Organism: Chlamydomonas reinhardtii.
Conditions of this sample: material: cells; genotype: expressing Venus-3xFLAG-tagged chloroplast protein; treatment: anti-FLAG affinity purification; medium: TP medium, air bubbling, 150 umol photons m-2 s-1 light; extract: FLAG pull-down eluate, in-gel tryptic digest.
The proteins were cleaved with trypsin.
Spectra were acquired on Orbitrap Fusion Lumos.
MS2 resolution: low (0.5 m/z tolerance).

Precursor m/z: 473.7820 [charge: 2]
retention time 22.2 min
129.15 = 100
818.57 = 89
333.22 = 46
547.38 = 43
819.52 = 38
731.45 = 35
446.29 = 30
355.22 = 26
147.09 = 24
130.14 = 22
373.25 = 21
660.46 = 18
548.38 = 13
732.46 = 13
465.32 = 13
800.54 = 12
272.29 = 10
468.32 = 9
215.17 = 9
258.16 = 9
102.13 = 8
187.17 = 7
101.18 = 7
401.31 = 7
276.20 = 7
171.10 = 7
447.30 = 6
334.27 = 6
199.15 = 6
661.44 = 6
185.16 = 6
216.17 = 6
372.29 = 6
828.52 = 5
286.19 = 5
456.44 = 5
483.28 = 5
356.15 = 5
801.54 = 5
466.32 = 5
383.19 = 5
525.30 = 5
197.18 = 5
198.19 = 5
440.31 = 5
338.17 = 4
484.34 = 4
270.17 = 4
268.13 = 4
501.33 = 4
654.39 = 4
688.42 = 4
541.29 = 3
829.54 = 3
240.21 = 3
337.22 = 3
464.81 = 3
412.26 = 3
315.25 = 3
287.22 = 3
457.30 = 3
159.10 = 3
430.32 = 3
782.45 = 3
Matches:
#1 KSAITIGEK, confident, 99%
Modifications: none
Formula: C41H75N11O14
Calculated mass: 945.5495 Da
Error: -0.1 ppm
Backbone bonds with an ion: 8 of 8
Precursor neutral mass: 945.549 Da
Ion assignments: 101.18 a(1), 129.15 y(1)-H2O, 147.09 y(1), 199.15 b(2)-NH3, 258.16 y(2)-H2O, 270.17 b(3)-NH3, 276.20 y(2), 287.22 b(3), 315.25 y(3)-H2O, 333.22 y(3), 372.29 a(4), 383.19 b(4)-NH3, 446.29 y(4), 447.30 y(4) iso1, 483.28 b(5)-H2O, 501.33 b(5), 547.38 y(5), 548.38 y(5) iso1, 654.39 b(7)-NH3, 660.46 y(6), 661.44 y(6) iso1, 731.45 y(7), 732.46 y(7) iso1, 782.45 b(8)-H2O, 800.54 b(8), 818.57 y(8), 819.52 y(8) iso1